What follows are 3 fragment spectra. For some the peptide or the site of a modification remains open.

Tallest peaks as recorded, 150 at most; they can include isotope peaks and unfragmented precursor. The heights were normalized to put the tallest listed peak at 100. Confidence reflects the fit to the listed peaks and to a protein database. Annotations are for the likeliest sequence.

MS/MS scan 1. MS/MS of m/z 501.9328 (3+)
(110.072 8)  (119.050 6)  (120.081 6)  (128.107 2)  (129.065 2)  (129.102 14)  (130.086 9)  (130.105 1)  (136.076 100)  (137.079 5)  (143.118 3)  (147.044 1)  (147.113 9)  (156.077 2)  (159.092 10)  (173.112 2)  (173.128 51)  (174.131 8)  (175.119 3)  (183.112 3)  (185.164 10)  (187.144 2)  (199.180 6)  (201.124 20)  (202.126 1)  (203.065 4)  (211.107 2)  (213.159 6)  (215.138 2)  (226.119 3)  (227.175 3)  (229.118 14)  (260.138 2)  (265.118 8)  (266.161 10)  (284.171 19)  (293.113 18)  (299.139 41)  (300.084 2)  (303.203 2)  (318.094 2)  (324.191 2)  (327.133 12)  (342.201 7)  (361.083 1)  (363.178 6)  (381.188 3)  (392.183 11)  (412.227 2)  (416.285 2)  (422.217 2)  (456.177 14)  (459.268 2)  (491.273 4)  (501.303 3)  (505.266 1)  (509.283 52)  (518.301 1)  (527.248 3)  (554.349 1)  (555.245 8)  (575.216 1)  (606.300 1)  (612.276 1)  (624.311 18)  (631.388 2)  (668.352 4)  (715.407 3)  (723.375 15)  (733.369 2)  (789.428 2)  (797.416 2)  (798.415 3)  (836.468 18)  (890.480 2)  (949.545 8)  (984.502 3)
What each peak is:
m/z 110.072: immonium H
m/z 129.102: y1-18
m/z 130.086: y1-17
m/z 130.105: y1-18 iso1
m/z 136.076: immonium Y
m/z 137.079: immonium Y iso1
m/z 147.113: y1
m/z 185.164: internal VI-28
m/z 199.180: internal IL-28
m/z 201.124: internal EV-28
m/z 202.126: internal EV-28 iso1
m/z 211.107: internal EV-18
m/z 213.159: internal VI
m/z 226.119: internal PQ
m/z 227.175: internal IL
m/z 229.118: internal EV
m/z 265.118: internal YE-28
m/z 266.161: y2-18
m/z 284.171: y2
m/z 293.113: internal YE
m/z 299.139: a2
m/z 324.191: internal EVI-18
m/z 327.133: b2
m/z 342.201: internal EVI
m/z 363.178: internal PQH
m/z 392.183: internal YEV
m/z 412.227: y3
m/z 456.177: b3
m/z 491.273: y4-18
m/z 505.266: internal YEVI
m/z 509.283: y4
m/z 527.248: a4
m/z 555.245: b4
m/z 606.300: y5-18
m/z 624.311: y5
m/z 723.375: y6
m/z 836.468: y7
m/z 949.545: y8
ID: YYEVILVDPQHK
Posterior probability: 99%
Elemental formula: C71H106N16O20; Explained intensity: 76%; Bonds covered: 10 of 11

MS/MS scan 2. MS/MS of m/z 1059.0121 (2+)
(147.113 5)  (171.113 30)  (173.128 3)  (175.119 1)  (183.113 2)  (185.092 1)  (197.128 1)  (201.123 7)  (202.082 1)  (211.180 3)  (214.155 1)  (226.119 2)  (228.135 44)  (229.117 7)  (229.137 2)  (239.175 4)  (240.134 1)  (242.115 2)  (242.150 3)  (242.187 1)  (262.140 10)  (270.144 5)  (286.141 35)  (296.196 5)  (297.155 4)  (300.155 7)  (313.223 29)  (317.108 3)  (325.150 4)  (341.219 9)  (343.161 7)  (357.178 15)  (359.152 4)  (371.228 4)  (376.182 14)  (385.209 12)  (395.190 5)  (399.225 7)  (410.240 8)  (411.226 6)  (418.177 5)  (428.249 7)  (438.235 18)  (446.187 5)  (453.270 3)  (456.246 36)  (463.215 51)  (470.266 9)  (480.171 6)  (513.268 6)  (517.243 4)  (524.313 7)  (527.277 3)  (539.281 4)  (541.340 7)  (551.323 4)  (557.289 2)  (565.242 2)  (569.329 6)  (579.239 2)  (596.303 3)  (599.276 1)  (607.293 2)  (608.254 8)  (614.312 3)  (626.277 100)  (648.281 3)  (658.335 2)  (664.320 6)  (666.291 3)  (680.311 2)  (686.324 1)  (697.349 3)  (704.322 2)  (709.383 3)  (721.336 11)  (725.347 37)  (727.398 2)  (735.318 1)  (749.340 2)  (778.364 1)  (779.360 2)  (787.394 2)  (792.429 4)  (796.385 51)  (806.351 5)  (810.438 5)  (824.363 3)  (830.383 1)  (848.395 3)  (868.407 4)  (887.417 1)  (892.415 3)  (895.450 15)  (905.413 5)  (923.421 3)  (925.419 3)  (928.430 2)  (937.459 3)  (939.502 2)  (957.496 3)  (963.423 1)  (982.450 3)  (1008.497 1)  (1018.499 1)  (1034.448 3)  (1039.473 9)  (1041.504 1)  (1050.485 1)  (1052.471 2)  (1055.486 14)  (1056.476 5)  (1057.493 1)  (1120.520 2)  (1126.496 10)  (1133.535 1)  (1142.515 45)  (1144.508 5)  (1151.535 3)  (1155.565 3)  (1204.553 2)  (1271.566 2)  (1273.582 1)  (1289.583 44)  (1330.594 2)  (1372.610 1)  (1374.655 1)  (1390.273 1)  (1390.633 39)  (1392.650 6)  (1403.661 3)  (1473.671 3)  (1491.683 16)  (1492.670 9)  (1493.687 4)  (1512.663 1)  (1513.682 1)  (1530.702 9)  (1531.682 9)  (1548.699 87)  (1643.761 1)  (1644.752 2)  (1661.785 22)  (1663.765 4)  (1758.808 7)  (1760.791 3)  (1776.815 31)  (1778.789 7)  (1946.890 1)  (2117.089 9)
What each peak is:
m/z 147.113: y1
m/z 171.113: b2
m/z 201.123: internal ID-28
m/z 202.082: internal SN
m/z 228.135: b3
m/z 229.117: internal ID
m/z 229.137: b3 iso1
m/z 262.140: y2
m/z 286.141: internal GID
m/z 313.223: a4
m/z 317.108: internal SND
m/z 341.219: b4
m/z 359.152: y3-17
m/z 376.182: y3
m/z 385.209: internal VGID
m/z 399.225: internal GIDL
m/z 418.177: internal SC[Carbamidomethyl]VA
m/z 428.249: a5
m/z 438.235: b5-18
m/z 446.187: y4-17
m/z 456.246: b5
m/z 463.215: y4
m/z 480.171: internal YSND
m/z 551.323: b6-18
m/z 569.329: b6
m/z 626.277: y5
m/z 709.383: b8-18
m/z 725.347: y6
m/z 727.398: b8
m/z 779.360: y7-17
m/z 796.385: y7
m/z 810.438: b9-18
m/z 895.450: y8
m/z 1055.486: y9
m/z 1142.515: y10
m/z 1271.566: y11-18
m/z 1289.583: y11
m/z 1372.610: y12-18
m/z 1390.633: y12
m/z 1473.671: y13-18
m/z 1491.683: y13
m/z 1530.702: y14-18
m/z 1531.682: y14-17
m/z 1548.699: y14
m/z 1643.761: y15-18
m/z 1644.752: y15-17
m/z 1661.785: y15
m/z 1758.808: y16-18
m/z 1776.815: y16
ID: AVGIDLGTTFSC[Carbamidomethyl]VAVYSNDK
Posterior probability: 99%
Elemental formula: C92H145N23O32S; Explained intensity: 72%; Bonds covered: 18 of 19; Source protein: Hsp70-like protein (BJF96_g302, A0A2J8E5I6); Residues: 7-26

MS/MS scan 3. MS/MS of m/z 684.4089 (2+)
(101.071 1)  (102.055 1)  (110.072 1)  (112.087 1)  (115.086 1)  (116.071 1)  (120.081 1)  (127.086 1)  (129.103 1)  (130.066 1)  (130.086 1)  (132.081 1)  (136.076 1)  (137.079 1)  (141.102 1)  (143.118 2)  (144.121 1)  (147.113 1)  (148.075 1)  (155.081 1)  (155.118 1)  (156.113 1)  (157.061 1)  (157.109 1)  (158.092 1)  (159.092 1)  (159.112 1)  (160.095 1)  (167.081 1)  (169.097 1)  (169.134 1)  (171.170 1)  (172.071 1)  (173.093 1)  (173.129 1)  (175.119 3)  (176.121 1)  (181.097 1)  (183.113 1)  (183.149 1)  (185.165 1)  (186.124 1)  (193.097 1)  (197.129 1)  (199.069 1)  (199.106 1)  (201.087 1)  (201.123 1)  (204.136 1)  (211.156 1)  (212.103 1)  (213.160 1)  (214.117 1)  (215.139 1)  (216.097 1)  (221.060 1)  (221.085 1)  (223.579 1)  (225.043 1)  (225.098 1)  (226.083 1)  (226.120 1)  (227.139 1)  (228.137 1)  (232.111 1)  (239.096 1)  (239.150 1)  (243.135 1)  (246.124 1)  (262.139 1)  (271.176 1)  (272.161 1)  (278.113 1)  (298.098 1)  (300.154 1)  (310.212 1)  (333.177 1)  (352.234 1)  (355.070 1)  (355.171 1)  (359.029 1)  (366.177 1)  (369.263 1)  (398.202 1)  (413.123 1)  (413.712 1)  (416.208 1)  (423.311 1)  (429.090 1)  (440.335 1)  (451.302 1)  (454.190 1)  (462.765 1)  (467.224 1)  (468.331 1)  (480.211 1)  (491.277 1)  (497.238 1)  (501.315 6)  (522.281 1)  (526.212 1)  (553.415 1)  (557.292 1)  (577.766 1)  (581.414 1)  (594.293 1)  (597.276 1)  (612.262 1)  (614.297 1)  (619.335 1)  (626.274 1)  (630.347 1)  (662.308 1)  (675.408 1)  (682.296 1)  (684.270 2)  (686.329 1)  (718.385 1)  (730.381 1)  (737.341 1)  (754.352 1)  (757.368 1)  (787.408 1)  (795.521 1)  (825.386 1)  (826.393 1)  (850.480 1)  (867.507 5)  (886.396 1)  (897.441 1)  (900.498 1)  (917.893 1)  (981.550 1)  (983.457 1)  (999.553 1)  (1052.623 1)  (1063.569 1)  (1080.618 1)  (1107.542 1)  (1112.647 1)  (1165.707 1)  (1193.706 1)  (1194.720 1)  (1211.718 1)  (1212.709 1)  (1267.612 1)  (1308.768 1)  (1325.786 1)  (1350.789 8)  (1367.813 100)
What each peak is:
m/z 112.087: immonium R-17
m/z 157.109: y1-18
m/z 158.092: y1-17
m/z 175.119: y1
m/z 176.121: y1 iso1
m/z 239.150: b2-17
m/z 271.176: y2-17
m/z 352.234: b3-17
m/z 369.263: b3
m/z 440.335: a4
m/z 451.302: b4-17
m/z 462.765: b10^2
m/z 468.331: b4
m/z 491.277: b11^2
m/z 501.315: y5
m/z 553.415: a5
m/z 581.414: b5
m/z 675.408: p-18^2
m/z 730.381: y8
m/z 787.408: y9
m/z 850.480: b9-17
m/z 867.507: b9
m/z 900.498: y10
m/z 981.550: b11
m/z 999.553: y11
m/z 1052.623: a12
m/z 1063.569: b12-17
m/z 1080.618: b12
m/z 1112.647: y12
m/z 1165.707: a13
m/z 1193.706: b13
m/z 1194.720: b13 iso1
m/z 1211.718: y13
m/z 1367.813: p
ID: RVLVIGGGDGGVLR
Posterior probability: 60%

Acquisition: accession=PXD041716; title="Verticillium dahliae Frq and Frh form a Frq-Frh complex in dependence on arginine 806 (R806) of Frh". Source species: Verticillium dahliae JR2. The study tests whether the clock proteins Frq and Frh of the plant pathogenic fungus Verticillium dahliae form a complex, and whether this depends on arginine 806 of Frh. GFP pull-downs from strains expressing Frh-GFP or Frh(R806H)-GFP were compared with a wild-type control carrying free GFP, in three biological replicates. The proteins had been digested by trypsin. Acquired on Q Exactive HF. The peak lists were processed by MaxQuant, which moves fragments of known charge to their 1+ m/z.